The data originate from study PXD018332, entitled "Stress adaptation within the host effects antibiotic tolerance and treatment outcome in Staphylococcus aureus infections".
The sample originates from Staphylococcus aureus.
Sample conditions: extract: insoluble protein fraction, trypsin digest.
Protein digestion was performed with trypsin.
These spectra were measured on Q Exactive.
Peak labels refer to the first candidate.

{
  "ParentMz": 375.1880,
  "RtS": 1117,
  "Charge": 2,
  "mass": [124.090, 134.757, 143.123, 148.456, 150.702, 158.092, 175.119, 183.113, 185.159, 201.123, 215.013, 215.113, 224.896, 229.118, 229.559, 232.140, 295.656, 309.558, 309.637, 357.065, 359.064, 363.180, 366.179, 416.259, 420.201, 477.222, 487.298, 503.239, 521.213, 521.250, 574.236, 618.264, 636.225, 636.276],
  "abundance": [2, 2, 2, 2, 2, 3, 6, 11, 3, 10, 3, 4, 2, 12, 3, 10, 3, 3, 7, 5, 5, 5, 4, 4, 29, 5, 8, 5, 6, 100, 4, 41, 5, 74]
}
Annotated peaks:
- 363.180: y3 +TDK
- 521.250: y5 +GT
- 229.118: b2 +EV
- 503.239: y5-H2O
- 201.123: a2
- 366.179: precursor-H2O++
Proposed sequence: EVGTTDK (45%)